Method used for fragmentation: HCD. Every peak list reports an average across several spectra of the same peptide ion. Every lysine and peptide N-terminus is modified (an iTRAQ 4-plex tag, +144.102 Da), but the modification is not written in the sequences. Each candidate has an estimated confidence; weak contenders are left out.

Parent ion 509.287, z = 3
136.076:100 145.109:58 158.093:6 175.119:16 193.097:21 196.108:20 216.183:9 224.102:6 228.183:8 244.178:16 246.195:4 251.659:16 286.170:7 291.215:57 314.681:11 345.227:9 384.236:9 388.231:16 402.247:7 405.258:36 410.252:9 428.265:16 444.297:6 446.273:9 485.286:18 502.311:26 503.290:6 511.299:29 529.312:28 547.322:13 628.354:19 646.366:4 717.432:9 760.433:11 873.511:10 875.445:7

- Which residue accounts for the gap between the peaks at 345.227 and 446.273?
  Gap of 101.046 observed, consistent with residue mass 101.048 for threonine (T).

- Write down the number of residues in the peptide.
  Residue count: 12.

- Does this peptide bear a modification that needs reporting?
  None to report.

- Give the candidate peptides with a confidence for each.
  * VTTTIGYGSPNK 0.99

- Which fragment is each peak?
  imm Y at 136.076 | intact tag at 145.109 | a1 at 216.183 | b1 at 244.178 | y3(2+) at 251.659 | y4-H2O(2+) at 286.170 | y1 at 291.215 | y5-H2O(2+) at 314.681 | b2 at 345.227 | y2-NH3 at 388.231 | y2 at 405.258 | b3-H2O at 428.265 | b3 at 446.273 | y3-NH3 at 485.286 | y3 at 502.311 | b4-H2O at 529.312 | b4 at 547.322 | y5-H2O at 628.354 | y5 at 646.366 | b6 at 717.432

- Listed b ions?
  b1, b2, b3, b4 and b6.

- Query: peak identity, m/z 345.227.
  It is b2 at m/z 345.227: the first 2 residues (VT), charge 1+.

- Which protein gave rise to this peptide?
  Transketolase-1, chloroplastic (TKL-1, Q8RWV0), residues 322 to 333 (shared; other genes: 1).

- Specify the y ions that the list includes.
  y1, y2, y3 and y5.